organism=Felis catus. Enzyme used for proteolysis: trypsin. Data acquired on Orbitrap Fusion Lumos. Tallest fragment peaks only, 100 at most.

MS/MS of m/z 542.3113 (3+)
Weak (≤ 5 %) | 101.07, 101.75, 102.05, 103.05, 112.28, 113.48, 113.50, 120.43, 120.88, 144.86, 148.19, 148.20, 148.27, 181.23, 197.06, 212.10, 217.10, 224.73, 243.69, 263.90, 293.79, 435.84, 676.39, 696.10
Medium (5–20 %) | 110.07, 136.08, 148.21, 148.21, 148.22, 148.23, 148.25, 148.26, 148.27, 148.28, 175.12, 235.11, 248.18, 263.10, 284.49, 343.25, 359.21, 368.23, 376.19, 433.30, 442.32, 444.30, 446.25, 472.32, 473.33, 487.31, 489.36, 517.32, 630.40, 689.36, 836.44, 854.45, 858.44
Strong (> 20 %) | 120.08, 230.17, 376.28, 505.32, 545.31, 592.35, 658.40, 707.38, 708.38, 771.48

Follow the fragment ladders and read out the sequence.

Precursor m/z 542.3113 at 3+ works out to 1623.912 Da neutral mass.

y ladder, starting at 19.018 for water plus a proton, read from the C-terminus:
y1 376.28: +357.26 = K(+229.16)
y2 505.32: +129.04 = E
y3 592.35: +87.03 = S
y4 707.38: +115.03 = D
y5 854.45: +147.07 = F
Mass difference, last y ion to MH+: 770.47 = a gap, not read here

Here is the b series, read from the N-terminus and starting from a proton (1.007):
b1 359.21: +358.20 = E with the terminal +229.16
b2 446.25: +87.04 = S
b3 545.31: +99.06 = V
b4 658.40: +113.09 = L/I
b5 771.48: +113.08 = L/I

Peptide match [TMT6plex]-ESVLLFDSEK[TMT6plex]; calc. mass 1623.913 Da. The ladders do not distinguish L from I.

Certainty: confident
What each peak is: 658.40 = b(4), 120.08 = immonium F, 376.28 = y(1), 545.31 = b(3), 592.35 = y(3), 771.48 = b(5), 230.17 = cleaved tag, 707.38 = y(4), 505.32 = y(2), 854.45 = y(5), 446.25 = b(2), 263.10 = FD internal, 517.32 = a(3), 359.21 = b(1), 487.31 = y(2)-H2O, 836.44 = y(5)-H2O, 689.36 = y(4)-H2O, 235.11 = FD-CO internal, 376.19 = LFD internal, 630.40 = a(4), 102.05 = immonium E